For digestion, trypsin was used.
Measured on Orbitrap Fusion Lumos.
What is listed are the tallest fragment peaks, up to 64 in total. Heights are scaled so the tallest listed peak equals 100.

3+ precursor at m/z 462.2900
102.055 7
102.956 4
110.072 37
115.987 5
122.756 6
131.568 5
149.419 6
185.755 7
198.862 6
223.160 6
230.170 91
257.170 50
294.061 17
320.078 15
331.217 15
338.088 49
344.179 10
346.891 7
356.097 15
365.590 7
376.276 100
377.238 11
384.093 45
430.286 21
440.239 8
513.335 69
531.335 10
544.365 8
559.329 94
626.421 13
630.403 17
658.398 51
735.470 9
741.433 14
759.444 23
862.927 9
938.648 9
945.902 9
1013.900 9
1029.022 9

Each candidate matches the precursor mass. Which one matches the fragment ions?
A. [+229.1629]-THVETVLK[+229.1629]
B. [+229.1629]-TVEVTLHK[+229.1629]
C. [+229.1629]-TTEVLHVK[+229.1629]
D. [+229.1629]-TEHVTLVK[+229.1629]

Candidate B, [+229.1629]-TVEVTLHK[+229.1629]. In terms of matched b and y ions, the counts are 2 for A, 9 for B, 2 for C and 2 for D.

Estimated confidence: very high, 99%
Peak assignments: [(102.06, "immonium E"), (110.07, "immonium H"), (230.17, "tag ion"), (257.17, "y2++"), (331.22, "b1"), (376.28, "y1"), (430.29, "b2"), (513.34, "y2"), (531.34, "a3"), (559.33, "b3"), (626.42, "y3"), (630.40, "a4"), (658.40, "b4"), (741.43, "b5-H2O"), (759.44, "b5")]